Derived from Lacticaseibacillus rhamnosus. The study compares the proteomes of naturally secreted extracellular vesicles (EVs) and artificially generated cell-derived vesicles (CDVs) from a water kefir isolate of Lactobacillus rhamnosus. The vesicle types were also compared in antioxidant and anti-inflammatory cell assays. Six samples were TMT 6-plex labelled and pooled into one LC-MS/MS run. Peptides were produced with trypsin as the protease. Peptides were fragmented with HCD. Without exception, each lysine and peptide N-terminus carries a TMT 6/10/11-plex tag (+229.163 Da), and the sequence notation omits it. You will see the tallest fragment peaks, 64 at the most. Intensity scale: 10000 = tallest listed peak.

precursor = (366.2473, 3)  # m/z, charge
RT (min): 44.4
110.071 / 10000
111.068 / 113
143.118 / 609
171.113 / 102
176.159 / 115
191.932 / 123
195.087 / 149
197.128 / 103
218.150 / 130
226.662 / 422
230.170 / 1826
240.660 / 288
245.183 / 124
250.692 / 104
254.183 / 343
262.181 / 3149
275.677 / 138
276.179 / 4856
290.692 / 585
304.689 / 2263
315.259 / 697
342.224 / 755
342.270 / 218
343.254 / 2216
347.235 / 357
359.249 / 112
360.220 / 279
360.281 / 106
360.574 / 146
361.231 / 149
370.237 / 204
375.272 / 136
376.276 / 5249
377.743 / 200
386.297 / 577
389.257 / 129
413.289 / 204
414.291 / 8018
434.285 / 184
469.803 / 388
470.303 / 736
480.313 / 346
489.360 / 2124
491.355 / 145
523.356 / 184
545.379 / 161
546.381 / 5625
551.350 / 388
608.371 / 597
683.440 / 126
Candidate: not identified